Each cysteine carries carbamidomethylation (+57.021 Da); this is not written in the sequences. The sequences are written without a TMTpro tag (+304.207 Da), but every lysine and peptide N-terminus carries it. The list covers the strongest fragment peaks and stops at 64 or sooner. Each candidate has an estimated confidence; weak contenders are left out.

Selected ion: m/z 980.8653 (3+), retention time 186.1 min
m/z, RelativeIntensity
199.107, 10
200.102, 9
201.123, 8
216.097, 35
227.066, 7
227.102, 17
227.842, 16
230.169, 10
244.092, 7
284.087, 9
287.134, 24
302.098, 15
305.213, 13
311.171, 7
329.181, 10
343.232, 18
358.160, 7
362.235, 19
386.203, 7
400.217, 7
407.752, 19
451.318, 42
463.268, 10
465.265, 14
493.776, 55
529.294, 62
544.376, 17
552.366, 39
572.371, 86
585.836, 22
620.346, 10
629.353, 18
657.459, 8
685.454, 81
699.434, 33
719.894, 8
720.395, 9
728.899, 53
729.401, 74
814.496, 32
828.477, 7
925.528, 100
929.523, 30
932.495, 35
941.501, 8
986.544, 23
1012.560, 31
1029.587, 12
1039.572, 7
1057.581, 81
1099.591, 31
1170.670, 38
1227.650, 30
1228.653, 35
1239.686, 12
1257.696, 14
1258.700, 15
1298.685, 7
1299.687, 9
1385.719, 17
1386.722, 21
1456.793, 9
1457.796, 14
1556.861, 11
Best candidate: GPLLEDGALSQAVSAGASSPEFTK
Match confidence: near certain, 99%
Modifications: only the fixed ones | Error: +0.1 ppm | Intensity explained: 71% | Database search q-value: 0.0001 | Protein match: Protein FAM98A (FAM98A, Q8NCA5) | Position in protein: 21-44 | Protein's organism: Homo sapiens
Ions assigned: y5+ 925.528, b3+ 572.371, b4+ 685.454, b8+ 1057.581, y1+ 451.318, y2+ 552.366, b9+ 1170.670, internal SQ 216.097, y9+ 13C 1228.653, y3+ 699.434, b5+ 814.496, y6+ 1012.560, y7+ 1099.591, y9+ 1227.650, b6+ 929.523, internal SQA 287.134, b7+ 986.544, y11+ 13C 1386.722, b1+ 362.235, y11+ 1385.719, internal PE 227.102, a3+ 544.376, internal EDG 302.098, b10+ 13C 1258.700, b10+ 1257.696, b12+ 13C 1457.796, intact tag 305.213, a8+ 1029.587, b10-H2O+ 1239.686, y5++ 463.268, internal PE-CO 199.107, internal LSQ 329.181, b12+ 1456.793, internal EDG-H2O 284.087, y10+ 13C 1299.687, internal QA 200.102, internal LS 201.123, a4+ 657.459, y10+ 1298.685, internal SQAV 386.203, y4+ 828.477, internal DGA 244.092, internal LSQ-H2O 311.171, internal LED 358.160, b8-H2O+ 1039.572, internal ALSQ 400.217

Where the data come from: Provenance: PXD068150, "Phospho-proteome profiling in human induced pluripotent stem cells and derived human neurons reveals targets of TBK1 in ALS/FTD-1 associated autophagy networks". The sample comes from Homo sapiens. The sample: method: TMTpro 18-plex, Orbitrap HCD MS2. The digestion used trypsin. Precursor fragmentation: HCD.